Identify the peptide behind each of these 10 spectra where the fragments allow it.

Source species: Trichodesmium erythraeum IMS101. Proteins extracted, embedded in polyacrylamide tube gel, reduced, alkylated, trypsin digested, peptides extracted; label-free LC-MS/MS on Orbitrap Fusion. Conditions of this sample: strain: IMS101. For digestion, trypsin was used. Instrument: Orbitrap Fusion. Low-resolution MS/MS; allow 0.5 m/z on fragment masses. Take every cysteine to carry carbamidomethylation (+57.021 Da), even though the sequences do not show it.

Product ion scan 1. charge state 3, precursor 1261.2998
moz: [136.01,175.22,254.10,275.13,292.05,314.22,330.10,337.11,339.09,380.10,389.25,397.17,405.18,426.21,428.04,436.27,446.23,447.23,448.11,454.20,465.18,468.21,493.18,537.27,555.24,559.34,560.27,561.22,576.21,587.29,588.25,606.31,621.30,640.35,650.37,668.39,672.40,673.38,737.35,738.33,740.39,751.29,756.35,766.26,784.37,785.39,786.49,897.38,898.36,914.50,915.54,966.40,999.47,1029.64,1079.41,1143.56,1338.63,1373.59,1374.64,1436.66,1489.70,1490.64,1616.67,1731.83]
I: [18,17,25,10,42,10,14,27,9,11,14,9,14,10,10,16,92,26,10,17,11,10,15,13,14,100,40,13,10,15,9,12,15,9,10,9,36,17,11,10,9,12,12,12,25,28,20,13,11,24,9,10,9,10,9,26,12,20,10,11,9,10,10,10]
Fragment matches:
  175.22 y1 +R
  389.25 y3 +TI
  446.23 y4 +G
  559.34 y5 +I
  672.40 y6 +I
  785.39 y7 +L
  914.50 y8 +E
  1029.64 y9 +D
  1143.56 y10 +N
  1373.59 y12 +DD
  1616.67 y14 +QD
  292.05 b2 +YQ
  405.18 b3 +L
  621.30 b5 +TD
  784.37 b6 +Y
  897.38 b7 +I
  275.13 b2-NH3
  766.26 b6-H2O
  966.40 b8-H2O
  1079.41 b9-H2O
  1489.70 b27-H2O^2
  756.35 a6
  136.01 imm Y
  447.23 y4 iso1
  560.27 y5 iso1
  673.38 y6 iso1
  915.54 y8 iso1
  1374.64 y12 iso1
Assignment: YQLTDYISITPGVTVITNANQDDDNDELIIGTIR as its M+1 isotope
Assignment confidence: 85%
Other possibilities: anything else (15%)
Formula: C164H262N42O60
Calculated mass: 3779.8741 Da
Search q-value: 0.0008
Residues whose order the peaks leave open: Y1-Q2, T4-D5, S8-N20, Q21-D22, T32-I33

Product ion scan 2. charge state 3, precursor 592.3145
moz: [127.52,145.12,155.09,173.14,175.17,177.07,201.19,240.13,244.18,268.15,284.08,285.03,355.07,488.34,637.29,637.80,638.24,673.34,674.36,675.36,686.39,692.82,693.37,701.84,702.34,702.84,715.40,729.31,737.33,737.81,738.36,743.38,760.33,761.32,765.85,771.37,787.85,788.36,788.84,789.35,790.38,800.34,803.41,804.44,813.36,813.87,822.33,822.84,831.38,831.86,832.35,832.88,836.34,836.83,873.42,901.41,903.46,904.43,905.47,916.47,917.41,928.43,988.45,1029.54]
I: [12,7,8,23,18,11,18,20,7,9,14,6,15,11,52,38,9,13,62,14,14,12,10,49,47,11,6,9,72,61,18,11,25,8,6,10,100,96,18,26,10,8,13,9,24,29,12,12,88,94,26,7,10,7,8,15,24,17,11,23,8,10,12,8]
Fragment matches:
  175.17 y1 +R
  488.34 y4 +ITV
  674.36 y6 +GE
  637.29 y11^2
  701.84 y12^2 +E
  737.33 y13^2 +A
  787.85 y14^2 +T
  831.86 y15^2 +S
  201.19 b2 +LS
  771.37 y7-H2O
  284.08 b3-H2O
  173.14 a2
  675.36 y6 iso1
Assignment: LSTAESQLRN[Deamidated]GEITVR
Assignment confidence: 99%
Formula: C73H127N23O28
Calculated mass: 1773.9221 Da
Residues whose order the peaks leave open: S6-N10, G11-E12, I13-V15

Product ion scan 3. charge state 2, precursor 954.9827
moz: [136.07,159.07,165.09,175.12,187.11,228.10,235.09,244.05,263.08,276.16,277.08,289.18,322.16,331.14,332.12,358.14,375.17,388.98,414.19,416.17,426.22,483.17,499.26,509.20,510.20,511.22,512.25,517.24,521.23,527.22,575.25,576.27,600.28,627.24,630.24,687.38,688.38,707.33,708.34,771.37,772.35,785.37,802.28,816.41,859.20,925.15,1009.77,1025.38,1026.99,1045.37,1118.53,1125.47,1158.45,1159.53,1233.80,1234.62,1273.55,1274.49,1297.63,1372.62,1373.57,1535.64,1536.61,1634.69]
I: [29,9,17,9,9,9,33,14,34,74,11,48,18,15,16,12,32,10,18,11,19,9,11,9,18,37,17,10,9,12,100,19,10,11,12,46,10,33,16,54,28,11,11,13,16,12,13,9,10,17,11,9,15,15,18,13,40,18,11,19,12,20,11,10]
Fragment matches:
  244.05 y2 +PK
  331.14 y3 +S
  575.25 y5 +PM[Oxidation]
  771.37 y7 +PV
  499.26 y9^2 +LL
  1125.47 y10 +Q
  1297.63 y12 +N[Deamidated]G
  263.08 b2 +YV
  426.22 b3 +Y
  1025.38 b8
  235.09 a2
  159.07 imm W
  576.27 y5 iso1
  772.35 y7 iso1
Assignment: YVYWN[Deamidated]GQLLPVPM[Oxidation]SPK
Assignment confidence: 85%
Other possibilities: anything else (15%)
Formula: C91H133N19O24S
Calculated mass: 1907.9492 Da
Residues whose order the peaks leave open: Y1-V2, N5-G6, P10-V11, P12-M13, P15-K16

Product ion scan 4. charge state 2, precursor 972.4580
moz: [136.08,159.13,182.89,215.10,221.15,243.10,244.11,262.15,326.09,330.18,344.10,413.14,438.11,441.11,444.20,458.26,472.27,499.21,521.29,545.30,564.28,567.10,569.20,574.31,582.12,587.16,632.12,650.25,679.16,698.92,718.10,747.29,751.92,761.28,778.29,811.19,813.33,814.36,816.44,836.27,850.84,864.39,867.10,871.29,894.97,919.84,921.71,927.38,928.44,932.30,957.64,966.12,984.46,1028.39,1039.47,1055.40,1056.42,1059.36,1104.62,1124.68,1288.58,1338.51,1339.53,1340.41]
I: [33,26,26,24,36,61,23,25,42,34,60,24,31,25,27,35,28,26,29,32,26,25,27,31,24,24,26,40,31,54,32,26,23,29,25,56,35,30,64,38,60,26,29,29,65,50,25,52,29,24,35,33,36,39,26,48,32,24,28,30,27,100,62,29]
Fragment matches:
  650.25 y5
  813.33 y6 +Y
  927.38 y7 +N
  1055.40 y8 +Q
  1338.51 y10 +PW
  850.84 y13^2 +TFN
  243.10 b2 +IE
  344.10 b3 +T
  472.27 y4-H2O
  326.09 b3-H2O
  587.16 b5-H2O
  871.29 b7-NH3
  215.10 a2
  136.08 imm Y
  159.13 imm W
  928.44 y7 iso1
  1056.42 y8 iso1
  1339.53 y10 iso1
Assignment: IETFNPWQNYCETLK as its M+1 isotope
Assignment confidence: 98%
Formula: C88H127N21O27S
Calculated mass: 1941.8931 Da
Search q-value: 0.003
Residues whose order the peaks leave open: I1-E2, F4-N5, P6-W7, C11-K15

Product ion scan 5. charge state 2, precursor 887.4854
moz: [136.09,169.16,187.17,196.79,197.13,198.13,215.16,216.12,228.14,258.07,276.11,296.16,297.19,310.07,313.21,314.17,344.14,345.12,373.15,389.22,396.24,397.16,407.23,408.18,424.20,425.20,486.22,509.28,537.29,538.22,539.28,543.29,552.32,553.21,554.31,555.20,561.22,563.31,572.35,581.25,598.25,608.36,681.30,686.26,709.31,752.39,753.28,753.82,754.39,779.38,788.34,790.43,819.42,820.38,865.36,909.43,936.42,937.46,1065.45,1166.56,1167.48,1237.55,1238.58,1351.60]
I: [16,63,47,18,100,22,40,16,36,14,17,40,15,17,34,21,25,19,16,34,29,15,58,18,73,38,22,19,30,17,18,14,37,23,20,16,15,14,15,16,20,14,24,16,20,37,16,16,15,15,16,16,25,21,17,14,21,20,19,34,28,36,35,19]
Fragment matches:
  276.11 y2 +EK
  389.22 y3 +L
  552.32 y4 +Y
  681.30 y5 +E
  752.39 y6 +A
  865.36 y7 +I
  936.42 y8 +A
  1065.45 y9 +E
  1166.56 y10 +T
  1237.55 y11 +A
  197.13 b2 +PV
  296.16 b3 +V
  424.20 b4 +Q
  537.29 b5 +L
  608.36 b6 +A
  709.31 b7 +T
  909.43 b9 +EA
  258.07 y2-H2O
  407.23 b4-NH3
  169.16 a2
  396.24 a4
  509.28 a5
  136.09 imm Y
  408.18 b4-NH3 iso1
  753.28 y6 iso1
  1167.48 y10 iso1
  1238.58 y11 iso1
Assignment: PVVQLATEAIAEYLEK
Assignment confidence: 99%
Formula: C81H132N18O26
Calculated mass: 1772.9560 Da
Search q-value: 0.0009
Residues whose order the peaks leave open: P1-V2, E15-K16

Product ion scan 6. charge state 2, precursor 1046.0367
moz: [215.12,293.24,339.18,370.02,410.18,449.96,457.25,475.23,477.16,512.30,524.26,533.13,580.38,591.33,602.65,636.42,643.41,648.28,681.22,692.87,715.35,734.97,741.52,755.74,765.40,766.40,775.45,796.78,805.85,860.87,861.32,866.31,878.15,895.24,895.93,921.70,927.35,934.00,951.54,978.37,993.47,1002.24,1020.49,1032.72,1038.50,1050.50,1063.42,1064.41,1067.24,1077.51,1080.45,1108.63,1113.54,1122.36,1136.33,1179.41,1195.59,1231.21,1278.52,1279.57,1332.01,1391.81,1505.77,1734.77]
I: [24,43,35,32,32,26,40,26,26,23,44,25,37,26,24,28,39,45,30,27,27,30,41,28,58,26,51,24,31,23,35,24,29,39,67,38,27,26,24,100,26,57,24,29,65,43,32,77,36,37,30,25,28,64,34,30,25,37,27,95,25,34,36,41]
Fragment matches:
  636.42 y5
  765.40 y6 +E
  1063.42 y9 +ANL
  1278.52 y11 +TN
  1391.81 y12 +L
  1505.77 y13 +N
  1734.77 y16 +GTA
  339.18 b4-NH3
  681.22 b8-H2O
  1080.45 b12-H2O
  1195.59 b13-NH3
  215.12 a3
  766.40 y6 iso1
Assignment: GANIGTANLTNANLEYANLR as its M+1 isotope
Assignment confidence: 90%
Formula: C88H144N28O31
Calculated mass: 2089.0552 Da
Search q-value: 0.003
Residues whose order the peaks leave open: G1-I4, G5-A7, T10-N11, A12-L14, Y16-R20

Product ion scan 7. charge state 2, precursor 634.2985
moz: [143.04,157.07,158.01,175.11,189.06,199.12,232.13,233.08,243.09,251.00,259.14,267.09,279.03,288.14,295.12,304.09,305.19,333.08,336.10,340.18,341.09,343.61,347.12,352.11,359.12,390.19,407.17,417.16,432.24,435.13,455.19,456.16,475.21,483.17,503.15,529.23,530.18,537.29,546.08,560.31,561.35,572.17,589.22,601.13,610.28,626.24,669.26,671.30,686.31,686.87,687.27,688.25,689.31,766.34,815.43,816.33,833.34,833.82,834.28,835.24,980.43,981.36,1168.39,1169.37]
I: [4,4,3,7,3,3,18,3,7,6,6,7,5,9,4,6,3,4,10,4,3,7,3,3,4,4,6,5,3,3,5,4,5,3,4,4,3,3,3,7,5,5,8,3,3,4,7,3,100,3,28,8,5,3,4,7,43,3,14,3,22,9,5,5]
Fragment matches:
  175.11 y1 +R
  232.13 y2 +G
  347.12 y3 +N[Deamidated]
  475.21 y4 +Q
  589.22 y5 +N
  295.12 y5^2
  686.31 y6 +P
  343.61 y6^2
  833.34 y7 +F
  980.43 y8 +F
  288.14 b3 +VGM
  435.13 b4 +F
  669.26 y6-NH3
  816.33 y7-NH3
  407.17 a4
  981.36 y8 iso1
Assignment: VGMFFPNQN[Deamidated]GR
Assignment confidence: 98%
Formula: C56H82N16O16S
Calculated mass: 1266.5815 Da
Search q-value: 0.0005
Residues whose order the peaks leave open: V1-M3

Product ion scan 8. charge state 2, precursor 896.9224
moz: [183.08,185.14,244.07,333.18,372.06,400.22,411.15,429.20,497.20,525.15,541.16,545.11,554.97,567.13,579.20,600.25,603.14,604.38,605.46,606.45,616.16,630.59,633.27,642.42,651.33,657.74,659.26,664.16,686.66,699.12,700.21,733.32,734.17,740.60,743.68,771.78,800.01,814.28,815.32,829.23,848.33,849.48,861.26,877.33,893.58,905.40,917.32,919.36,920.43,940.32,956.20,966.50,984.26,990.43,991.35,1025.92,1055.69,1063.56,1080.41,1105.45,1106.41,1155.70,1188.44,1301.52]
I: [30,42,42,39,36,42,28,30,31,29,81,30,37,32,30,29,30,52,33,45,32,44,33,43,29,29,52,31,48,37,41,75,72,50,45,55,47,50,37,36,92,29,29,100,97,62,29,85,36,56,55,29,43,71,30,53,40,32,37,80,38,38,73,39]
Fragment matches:
  604.38 y6
  733.32 y7 +E
  848.33 y8 +N[Deamidated]
  919.36 y9 +A
  990.43 y10 +A
  1105.45 y11 +D
  185.14 b2 +LA
  541.16 b5 +NEL
  411.15 b4-NH3
  917.32 a9
  849.48 y8 iso1
  920.43 y9 iso1
  991.35 y10 iso1
  1106.41 y11 iso1
Assignment: LANELM[Oxidation]DAAN[Deamidated]ETGSAIR
Assignment confidence: 95%
Formula: C72H121N21O30S
Calculated mass: 1791.8309 Da
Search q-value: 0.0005
Residues whose order the peaks leave open: L1-A2, N3-L5, T12-R17

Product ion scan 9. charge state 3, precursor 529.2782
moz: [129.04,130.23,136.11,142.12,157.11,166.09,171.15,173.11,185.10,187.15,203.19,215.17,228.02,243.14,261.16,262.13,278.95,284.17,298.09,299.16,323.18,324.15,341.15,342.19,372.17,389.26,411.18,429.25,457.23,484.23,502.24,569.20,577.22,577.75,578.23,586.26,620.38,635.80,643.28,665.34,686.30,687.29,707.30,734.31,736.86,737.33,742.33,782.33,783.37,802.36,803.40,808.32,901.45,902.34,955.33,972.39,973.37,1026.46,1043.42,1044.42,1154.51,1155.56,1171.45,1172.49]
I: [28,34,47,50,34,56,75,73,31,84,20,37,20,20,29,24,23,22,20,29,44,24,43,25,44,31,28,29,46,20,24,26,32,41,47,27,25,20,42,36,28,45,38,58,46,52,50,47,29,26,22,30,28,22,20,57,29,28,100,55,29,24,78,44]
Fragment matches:
  261.16 y2 +NK
  389.26 y3 +Q
  502.24 y4 +I
  665.34 y5 +Y
  802.36 y6 +D[Cation:Na]
  901.45 y7 +V
  972.39 y8 +A
  1043.42 y9 +A
  1171.45 y10 +Q
  635.80 y11^2 +V
  686.30 y12^2 +T
  737.33 y13^2 +T
  215.17 b2 +IT
  129.04 y1-H2O
  243.14 y2-H2O
  484.23 y4-H2O
  955.33 y8-NH3
  1026.46 y9-NH3
  1154.51 y10-NH3
  298.09 b3-H2O
  187.15 a2
  586.26 y10^2 or a6
  136.11 imm Y
  973.37 y8 iso1
  1044.42 y9 iso1
  1155.56 y10-NH3 iso1
  1172.49 y10 iso1
Assignment: ITTVQAAVDYIQNK + a sodium ion in place of a proton (+21.982 Da) (site open)
Assignment confidence: 90%

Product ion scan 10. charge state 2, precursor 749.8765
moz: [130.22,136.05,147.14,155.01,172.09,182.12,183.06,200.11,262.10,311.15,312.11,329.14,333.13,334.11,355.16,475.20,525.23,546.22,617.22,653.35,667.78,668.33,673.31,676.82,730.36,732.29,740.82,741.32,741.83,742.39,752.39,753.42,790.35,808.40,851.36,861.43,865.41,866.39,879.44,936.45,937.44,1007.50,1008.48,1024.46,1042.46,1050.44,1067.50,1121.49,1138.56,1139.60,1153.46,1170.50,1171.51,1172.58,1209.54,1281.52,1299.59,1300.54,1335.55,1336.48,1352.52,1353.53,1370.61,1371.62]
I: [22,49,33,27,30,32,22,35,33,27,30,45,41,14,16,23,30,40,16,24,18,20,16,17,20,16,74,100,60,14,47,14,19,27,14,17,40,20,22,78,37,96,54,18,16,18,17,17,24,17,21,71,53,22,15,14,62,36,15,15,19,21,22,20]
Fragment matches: no ion series assigned
Assignment: none found